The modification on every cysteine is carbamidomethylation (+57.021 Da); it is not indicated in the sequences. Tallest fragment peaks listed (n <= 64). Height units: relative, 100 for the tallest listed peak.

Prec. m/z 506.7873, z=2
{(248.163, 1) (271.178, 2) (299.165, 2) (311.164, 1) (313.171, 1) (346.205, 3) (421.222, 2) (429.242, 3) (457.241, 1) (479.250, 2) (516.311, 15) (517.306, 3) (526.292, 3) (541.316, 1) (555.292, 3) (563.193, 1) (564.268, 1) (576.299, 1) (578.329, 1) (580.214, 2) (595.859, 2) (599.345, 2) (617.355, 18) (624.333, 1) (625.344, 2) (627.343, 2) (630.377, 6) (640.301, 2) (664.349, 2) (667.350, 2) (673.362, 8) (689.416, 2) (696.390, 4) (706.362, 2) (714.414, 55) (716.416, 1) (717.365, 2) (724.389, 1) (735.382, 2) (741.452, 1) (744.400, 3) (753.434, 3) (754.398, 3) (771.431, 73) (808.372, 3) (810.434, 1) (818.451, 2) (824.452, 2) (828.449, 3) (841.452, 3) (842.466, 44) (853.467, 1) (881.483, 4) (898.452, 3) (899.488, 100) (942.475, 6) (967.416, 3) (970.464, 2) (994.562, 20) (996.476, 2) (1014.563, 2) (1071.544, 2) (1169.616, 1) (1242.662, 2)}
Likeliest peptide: IGAGPTGLGAAK 99%
Precursor error: -11.1 ppm
Share of listed intensity explained: 71%
Bond coverage: 8 of 11
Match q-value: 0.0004
Protein's organism: Periconia digitata
Measured neutral mass: 1011.560 Da
Peptide ends: one end was not made by the enzyme
Stretches of unproven order: G7-L8, A10-K12
Peaks accounted for:
  299.165 b4+
  346.205 y4+
  479.250 b6-H2O+
  516.311 y6+
  599.345 y7-H2O+
  617.355 y7+
  696.390 y8-H2O+
  714.414 y8+
  724.389 b9+
  754.398 y9-NH3+
  771.431 y9+
  824.452 y10-H2O+
  842.466 y10+
  881.483 y11-H2O+
  899.488 y11+

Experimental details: Taxon: Periconia digitata. The sample: strain: Y3 (CNCM I-4278); material: mycelium. The digestion used trypsin. Acquisition was done on timsTOF Pro.